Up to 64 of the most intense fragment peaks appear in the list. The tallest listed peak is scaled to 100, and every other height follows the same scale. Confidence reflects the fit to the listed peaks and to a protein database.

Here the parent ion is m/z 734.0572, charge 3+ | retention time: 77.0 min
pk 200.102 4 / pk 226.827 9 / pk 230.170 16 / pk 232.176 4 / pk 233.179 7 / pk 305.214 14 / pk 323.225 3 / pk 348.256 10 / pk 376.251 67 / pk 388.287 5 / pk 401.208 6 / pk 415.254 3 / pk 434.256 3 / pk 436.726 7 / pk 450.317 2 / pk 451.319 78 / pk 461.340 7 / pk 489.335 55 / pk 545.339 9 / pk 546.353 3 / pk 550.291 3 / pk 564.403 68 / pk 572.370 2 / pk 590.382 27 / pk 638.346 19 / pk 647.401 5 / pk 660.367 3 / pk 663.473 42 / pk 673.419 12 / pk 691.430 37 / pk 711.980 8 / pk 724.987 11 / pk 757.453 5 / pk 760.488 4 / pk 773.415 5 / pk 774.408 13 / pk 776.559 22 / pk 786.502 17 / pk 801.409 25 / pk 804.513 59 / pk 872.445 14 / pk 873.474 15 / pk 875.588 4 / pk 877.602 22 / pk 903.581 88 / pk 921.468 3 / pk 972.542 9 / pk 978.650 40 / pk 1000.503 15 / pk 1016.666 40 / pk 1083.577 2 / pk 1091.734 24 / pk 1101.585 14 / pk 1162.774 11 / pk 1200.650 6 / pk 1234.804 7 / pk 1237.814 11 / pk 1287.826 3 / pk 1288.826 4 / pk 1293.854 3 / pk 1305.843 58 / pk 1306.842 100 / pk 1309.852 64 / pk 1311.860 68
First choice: (tmtpro)-EFGYAQVEVVNDSALVR
Reliability: 90%
Could also be: none close
Mods: a TMTpro tag on the N-terminus; Chemical formula: C92[13C]7H155N23[15N]2O31; Residues the ladder does not order: F2-G3, S13-R17
Annotation:
| m/z | ion |
|---|---|
| 305.214 | tag ion |
| 434.256 | b1 |
| 545.339 | y5 |
| 638.346 | b3 |
| 660.367 | y6 |
| 773.415 | a4 |
| 774.408 | y7 |
| 801.409 | b4 |
| 872.445 | b5 |
| 873.474 | y8 |
| 972.542 | y9 |
| 1000.503 | b6 |
| 1083.577 | y10-H2O |
| 1101.585 | y10 |
| 1200.650 | y11 |
Another precursor seems to contribute: (tmtpro)-AITTLVIK(tmtpro)/2 at m/z 733.99, with y1 451.319, b2 489.335, y2 564.403, b3 590.382, y3 663.473, b4 691.430, y4 776.559, b5 804.513, y5 877.602, b6 903.581, y6 978.650, b7 1016.666, y7 1091.734

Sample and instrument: Protease used: trypsin. Data were collected on Orbitrap Fusion Lumos.